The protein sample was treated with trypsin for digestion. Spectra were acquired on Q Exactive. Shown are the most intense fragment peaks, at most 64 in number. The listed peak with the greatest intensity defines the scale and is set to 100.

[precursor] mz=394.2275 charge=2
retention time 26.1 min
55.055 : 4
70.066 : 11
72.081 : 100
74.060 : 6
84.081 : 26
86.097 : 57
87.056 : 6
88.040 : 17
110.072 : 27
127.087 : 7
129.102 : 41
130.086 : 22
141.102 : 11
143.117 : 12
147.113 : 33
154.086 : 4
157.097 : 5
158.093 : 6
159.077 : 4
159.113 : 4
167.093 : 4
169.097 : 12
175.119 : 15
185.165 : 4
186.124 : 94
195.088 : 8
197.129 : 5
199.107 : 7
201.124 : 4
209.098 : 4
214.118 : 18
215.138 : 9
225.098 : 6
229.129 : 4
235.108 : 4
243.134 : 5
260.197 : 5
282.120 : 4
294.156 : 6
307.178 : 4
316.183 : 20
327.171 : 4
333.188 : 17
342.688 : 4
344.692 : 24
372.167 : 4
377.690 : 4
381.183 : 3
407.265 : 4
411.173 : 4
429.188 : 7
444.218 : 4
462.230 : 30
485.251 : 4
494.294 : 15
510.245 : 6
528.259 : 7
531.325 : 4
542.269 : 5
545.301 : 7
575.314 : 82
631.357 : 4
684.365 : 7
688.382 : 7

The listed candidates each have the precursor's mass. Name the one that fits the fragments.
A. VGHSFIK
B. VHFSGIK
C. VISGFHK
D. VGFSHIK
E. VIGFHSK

(A)
Matched fragment ions of the b and y series: 12 for A, 5 for B, 3 for C, 8 for D and 3 for E.

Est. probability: 0.99
Interpreted peaks:
72.081	Imm-V
84.081	Imm-K-NH3
86.097	Imm-L/I
110.072	Imm-H
129.102	a2
130.086	y1-NH3
147.113	y1
157.097	b2
167.093	internal GH-CO
195.088	internal GH
225.098	internal HS
235.108	internal SF
260.197	y2
282.120	internal GHS
294.156	b3
307.178	y5-H2O^2+
316.183	y5^2+
344.692	y6^2+
372.167	internal HSF
381.183	b4
407.265	y3
429.188	internal GHSF
485.251	internal HSFI
494.294	y4
510.245	b5-H2O
528.259	b5
631.357	y5
688.382	y6